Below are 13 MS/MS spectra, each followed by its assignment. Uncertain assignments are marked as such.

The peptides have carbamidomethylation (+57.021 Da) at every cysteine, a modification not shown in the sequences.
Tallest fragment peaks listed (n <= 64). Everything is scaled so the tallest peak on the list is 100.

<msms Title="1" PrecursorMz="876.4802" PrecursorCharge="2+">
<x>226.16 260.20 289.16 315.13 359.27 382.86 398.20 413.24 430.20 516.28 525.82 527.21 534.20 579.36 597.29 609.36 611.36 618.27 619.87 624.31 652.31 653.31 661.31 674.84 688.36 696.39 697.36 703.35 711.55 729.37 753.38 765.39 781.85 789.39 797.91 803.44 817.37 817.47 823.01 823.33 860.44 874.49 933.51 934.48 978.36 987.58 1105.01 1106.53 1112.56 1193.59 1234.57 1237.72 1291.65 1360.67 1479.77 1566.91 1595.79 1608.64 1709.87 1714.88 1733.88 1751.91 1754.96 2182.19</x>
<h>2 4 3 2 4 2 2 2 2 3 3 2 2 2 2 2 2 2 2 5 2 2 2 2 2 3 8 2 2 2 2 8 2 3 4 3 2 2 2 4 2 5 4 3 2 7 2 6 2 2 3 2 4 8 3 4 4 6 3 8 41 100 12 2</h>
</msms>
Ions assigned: {"260.20": "y2 +LK", "359.27": "y3 +V", "803.44": "y7", "874.49": "y8 +A", "987.58": "y9 +L", "1237.72": "y11 +HI", "652.31": "b6", "765.39": "b7 +I", "1193.59": "b11", "597.29": "b11²⁺", "697.36": "b13²⁺ +VT", "624.31": "a6"}
Peptide: ADLSQHILAEDVTVLK
Assignment confidence: 90%
Alternative assignments: nothing close
Molecular formula: C77H130N20O26 | Monoisotopic mass: 1750.9465 Da | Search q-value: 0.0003

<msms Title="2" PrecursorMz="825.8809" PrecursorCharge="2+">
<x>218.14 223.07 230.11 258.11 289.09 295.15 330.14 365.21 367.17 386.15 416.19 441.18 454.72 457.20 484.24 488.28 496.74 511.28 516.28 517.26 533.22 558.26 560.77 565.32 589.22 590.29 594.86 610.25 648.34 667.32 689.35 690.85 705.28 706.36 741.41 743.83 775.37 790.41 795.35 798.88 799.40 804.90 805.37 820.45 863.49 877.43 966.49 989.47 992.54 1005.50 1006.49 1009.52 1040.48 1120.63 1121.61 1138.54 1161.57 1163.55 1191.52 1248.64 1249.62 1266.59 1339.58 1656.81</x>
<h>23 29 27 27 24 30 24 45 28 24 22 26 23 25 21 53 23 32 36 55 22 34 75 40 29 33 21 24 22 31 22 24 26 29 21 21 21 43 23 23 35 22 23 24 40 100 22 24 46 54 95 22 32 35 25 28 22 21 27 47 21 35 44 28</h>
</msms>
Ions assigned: {"1040.48": "y8", "295.15": "b2 +FF", "743.83": "y12-NH3²⁺", "1339.58": "b11-H2O"}
Peptide: FFSTQNQDEYPFK
Assignment confidence: 35%
Alternative assignments: something else [65%]

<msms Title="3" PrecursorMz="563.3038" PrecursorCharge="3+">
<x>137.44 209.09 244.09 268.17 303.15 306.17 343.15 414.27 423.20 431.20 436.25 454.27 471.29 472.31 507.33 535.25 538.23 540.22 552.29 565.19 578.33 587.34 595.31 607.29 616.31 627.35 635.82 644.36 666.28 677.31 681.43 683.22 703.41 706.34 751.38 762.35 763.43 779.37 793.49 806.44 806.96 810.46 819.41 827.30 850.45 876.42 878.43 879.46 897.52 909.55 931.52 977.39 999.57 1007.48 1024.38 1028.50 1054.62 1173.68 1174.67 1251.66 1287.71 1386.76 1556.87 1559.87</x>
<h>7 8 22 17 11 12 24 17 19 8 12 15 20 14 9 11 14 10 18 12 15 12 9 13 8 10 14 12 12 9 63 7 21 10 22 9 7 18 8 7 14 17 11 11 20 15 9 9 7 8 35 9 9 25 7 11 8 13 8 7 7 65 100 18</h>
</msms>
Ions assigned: no assignments
Peptide: no peptide assigned

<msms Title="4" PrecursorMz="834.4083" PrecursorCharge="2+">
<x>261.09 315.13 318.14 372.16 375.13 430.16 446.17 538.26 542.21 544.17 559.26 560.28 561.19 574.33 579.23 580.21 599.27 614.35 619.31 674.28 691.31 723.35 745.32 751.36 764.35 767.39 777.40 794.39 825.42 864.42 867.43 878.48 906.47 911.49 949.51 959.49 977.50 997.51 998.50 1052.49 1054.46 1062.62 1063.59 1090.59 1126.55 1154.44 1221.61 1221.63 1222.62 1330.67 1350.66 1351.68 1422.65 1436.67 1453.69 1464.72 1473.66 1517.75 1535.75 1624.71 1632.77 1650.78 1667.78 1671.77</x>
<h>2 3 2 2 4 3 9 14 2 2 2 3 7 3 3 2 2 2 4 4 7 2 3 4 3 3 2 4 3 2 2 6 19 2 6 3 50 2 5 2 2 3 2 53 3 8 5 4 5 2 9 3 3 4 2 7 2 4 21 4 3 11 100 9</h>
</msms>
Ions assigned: no assignments
Peptide: none found

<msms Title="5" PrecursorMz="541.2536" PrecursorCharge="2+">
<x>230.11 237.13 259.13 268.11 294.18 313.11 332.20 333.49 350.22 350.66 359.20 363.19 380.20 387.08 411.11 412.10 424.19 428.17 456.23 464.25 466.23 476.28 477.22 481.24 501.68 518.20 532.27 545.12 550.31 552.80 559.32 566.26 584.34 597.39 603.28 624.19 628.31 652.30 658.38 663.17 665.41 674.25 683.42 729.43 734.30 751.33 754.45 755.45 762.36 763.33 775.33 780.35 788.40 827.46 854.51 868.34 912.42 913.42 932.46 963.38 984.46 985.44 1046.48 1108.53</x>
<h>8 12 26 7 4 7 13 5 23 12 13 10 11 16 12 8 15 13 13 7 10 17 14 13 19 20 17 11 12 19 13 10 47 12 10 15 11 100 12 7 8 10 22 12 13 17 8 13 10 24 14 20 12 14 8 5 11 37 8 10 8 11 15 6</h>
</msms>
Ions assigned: no assignments
Peptide: not identified

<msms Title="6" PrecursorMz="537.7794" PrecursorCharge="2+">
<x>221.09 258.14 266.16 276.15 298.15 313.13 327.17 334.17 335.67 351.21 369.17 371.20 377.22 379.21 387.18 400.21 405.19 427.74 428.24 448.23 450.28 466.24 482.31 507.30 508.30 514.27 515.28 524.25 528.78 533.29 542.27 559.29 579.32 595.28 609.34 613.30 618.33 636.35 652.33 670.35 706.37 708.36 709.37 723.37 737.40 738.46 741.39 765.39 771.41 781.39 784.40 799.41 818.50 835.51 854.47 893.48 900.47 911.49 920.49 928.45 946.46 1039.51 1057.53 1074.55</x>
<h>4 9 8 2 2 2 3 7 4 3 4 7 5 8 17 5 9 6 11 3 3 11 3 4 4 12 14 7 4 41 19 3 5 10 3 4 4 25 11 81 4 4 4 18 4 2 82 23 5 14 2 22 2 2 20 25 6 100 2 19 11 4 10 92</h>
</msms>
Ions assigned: {"276.15": "y2 +EK", "405.19": "y3 +E", "533.29": "y4 +K", "946.46": "y7 +HFE", "266.16": "b2 +KH", "542.27": "b4 +FE", "799.41": "b6 +KE", "400.21": "b6²⁺", "928.45": "b7 +E", "258.14": "y2-H2O", "387.18": "y3-H2O", "515.28": "y4-H2O", "327.17": "b5-NH3²⁺", "781.39": "b6-H2O", "514.27": "a4", "771.41": "a6", "528.78": "precursor-H2O²⁺", "1074.55": "precursor"}
Peptide: KHFEKEEK
Assignment confidence: 80%
Alternative assignments: something else [20%]

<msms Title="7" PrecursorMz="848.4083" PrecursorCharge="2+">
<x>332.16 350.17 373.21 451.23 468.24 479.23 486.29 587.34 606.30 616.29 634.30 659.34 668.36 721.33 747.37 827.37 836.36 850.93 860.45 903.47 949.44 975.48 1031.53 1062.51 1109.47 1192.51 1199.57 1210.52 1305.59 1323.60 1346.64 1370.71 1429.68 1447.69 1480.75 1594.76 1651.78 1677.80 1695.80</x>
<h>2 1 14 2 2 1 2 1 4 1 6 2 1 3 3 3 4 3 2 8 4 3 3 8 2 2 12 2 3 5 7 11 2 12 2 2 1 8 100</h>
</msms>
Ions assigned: {"836.36": "y7", "949.44": "y8 +L", "1062.51": "y9 +L", "634.30": "b5", "747.37": "b6 +L", "860.45": "b7 +L", "616.29": "b5-H2O", "1695.80": "precursor"}
Peptide: [Gln->pyro-Glu]-QKHQELLASQENCK
Assignment confidence: 60%
Alternative assignments: something else [40%]

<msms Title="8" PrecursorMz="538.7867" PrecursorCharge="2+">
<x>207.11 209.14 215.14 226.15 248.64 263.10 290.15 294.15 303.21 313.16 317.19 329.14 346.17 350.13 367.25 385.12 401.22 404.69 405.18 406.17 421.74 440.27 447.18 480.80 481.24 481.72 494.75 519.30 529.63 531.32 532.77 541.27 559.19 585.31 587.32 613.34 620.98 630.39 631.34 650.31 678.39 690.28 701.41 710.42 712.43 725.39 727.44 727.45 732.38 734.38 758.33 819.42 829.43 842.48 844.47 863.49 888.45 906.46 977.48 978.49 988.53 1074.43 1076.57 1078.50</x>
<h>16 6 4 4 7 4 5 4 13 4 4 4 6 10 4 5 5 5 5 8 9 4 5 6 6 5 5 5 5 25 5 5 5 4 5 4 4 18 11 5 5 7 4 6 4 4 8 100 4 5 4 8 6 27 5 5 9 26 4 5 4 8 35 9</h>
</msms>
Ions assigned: {"303.21": "y2 +KR", "531.32": "y4 +LD", "630.39": "y5 +V", "727.45": "y6 +P", "842.48": "y7 +D", "421.74": "y7²⁺", "350.13": "b3 +SFD", "447.18": "b4 +P", "401.22": "y3-NH3", "710.42": "y6-NH3", "207.11": "a2", "1076.57": "precursor"}
Peptide: SFDPVLDKR
Assignment confidence: 65%
Alternative assignments: something else [35%]

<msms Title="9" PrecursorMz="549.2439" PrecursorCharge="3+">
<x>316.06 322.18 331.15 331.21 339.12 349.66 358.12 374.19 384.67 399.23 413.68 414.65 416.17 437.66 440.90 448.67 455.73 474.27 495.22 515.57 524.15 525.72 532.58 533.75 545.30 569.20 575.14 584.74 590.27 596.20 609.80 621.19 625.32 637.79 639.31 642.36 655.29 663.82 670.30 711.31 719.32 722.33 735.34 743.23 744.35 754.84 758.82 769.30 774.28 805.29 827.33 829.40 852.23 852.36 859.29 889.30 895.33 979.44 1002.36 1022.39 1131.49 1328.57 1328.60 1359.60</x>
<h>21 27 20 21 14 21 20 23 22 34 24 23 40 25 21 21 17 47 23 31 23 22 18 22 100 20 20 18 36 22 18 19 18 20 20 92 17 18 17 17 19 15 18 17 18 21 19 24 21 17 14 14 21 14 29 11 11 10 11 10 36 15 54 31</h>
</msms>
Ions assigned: no assignments
Peptide: unknown

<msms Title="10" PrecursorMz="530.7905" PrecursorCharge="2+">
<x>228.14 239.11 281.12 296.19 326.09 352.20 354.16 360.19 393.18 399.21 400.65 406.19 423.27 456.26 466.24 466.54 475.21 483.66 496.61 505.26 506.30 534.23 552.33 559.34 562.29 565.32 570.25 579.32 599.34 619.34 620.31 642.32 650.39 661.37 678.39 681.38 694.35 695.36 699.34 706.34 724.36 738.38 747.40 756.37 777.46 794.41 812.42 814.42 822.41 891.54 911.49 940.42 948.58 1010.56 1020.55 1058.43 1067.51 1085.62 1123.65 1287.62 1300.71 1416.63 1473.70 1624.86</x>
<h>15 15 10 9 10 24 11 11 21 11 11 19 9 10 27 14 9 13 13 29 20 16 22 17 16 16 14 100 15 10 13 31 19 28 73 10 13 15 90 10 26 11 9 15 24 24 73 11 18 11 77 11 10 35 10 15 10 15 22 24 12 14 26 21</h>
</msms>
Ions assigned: no assignments
Peptide: none found

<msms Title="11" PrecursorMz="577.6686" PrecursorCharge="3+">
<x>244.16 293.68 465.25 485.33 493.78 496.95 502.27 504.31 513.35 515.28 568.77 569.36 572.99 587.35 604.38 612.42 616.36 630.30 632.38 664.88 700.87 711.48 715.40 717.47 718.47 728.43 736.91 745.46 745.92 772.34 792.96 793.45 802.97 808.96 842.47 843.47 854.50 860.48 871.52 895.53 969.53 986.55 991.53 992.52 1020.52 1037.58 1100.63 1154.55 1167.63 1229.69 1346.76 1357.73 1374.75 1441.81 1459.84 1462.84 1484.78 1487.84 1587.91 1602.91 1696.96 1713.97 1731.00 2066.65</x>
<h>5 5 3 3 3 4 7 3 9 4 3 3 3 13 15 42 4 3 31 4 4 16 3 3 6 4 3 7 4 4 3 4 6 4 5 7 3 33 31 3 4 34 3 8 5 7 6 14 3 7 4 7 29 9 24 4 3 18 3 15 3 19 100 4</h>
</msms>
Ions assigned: no assignments
Peptide: no confident match

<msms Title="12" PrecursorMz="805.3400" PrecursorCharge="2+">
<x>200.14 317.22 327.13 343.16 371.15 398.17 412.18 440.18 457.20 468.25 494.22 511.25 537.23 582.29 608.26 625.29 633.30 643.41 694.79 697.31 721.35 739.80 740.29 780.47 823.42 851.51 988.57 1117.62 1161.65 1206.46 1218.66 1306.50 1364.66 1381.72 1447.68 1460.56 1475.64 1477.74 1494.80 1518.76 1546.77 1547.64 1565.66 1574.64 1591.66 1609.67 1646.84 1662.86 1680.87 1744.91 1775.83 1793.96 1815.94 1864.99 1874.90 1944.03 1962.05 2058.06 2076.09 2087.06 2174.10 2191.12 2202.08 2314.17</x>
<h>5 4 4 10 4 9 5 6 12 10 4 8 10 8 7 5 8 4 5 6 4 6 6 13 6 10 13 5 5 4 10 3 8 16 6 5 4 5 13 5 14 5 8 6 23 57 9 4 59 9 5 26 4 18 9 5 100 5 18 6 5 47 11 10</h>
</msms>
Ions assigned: no assignments
Peptide: no confident match

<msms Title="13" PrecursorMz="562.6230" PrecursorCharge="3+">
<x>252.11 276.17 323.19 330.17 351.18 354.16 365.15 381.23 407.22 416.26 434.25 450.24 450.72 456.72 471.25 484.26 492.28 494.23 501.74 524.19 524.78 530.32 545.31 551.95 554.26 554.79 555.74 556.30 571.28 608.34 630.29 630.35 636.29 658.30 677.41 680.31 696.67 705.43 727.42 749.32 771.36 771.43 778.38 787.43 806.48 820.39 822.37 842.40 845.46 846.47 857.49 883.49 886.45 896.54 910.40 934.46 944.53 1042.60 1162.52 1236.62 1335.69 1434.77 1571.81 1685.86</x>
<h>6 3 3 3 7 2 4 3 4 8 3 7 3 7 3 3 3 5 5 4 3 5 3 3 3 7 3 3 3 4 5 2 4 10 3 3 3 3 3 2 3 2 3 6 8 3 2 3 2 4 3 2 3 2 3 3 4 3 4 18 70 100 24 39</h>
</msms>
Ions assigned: no assignments
Peptide: not identified

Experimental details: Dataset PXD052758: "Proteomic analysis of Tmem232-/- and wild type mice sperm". The sample material stems from Mus musculus. The proteins underwent trypsin digestion. Instrument for these spectra: timsTOF Pro. Charge deconvolution was applied to those fragments whose charge was readable.